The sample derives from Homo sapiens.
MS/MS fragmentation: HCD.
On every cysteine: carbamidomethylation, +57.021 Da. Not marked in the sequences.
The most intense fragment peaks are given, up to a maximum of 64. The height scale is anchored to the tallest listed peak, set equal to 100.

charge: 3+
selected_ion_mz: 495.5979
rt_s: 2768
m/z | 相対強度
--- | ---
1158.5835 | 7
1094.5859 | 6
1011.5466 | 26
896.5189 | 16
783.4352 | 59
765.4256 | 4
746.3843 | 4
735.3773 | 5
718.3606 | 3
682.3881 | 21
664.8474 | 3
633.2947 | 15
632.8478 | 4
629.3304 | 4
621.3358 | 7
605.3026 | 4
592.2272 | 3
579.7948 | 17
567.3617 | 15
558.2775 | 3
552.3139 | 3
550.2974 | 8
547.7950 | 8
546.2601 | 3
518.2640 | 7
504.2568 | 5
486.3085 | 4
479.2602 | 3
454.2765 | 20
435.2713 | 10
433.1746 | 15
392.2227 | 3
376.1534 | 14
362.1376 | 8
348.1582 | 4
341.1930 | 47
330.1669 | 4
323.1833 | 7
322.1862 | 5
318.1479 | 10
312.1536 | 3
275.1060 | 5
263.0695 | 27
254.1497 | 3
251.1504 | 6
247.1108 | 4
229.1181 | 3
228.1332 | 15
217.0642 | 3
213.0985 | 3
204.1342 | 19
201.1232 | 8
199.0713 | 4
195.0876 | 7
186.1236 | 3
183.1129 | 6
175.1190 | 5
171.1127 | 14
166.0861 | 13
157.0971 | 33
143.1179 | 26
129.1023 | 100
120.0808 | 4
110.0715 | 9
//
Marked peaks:
204.1342: y2
341.1930: y3
454.2765: y4
567.3617: y5
682.3881: y6
783.4352: y7
392.2227: y7++
896.5189: y8
1011.5466: y9
1158.5835: y10
579.7948: y10++
629.3304: y11++
664.8474: y12++
157.0971: b2
228.1332: b3
186.1236: y2-H2O
323.1833: y3-H2O
765.4256: y7-H2O
1094.5859: y10-CH4SO
547.7950: y10-CH4SO++
632.8478: y12-CH4SO++
129.1023: a2
143.1179: internal-VA-CO
171.1127: internal-VA
195.0876: internal-HG
201.1232: internal-DI-CO
229.1181: internal-DI
247.1108: internal-VM[Oxidation]
251.1504: internal-IH
263.0695: internal-M[Oxidation]D
312.1536: internal-DIT-H2O
318.1479: internal-AVM[Oxidation]
330.1669: internal-DIT
362.1376: internal-VM[Oxidation]D
376.1534: internal-M[Oxidation]DI
433.1746: internal-AVM[Oxidation]D
479.2602: internal-DIIH
110.0715: immonium H
Rank 1: GVAVM[Oxidation]DITDIIHGK (almost certain, 99%)
Modifications: oxidation on M5 | Chemical formula: C64H109N17O21S | Cleavages seen: 11 of 13 | Species: Homo sapiens | Observed mass: 1483.772 Da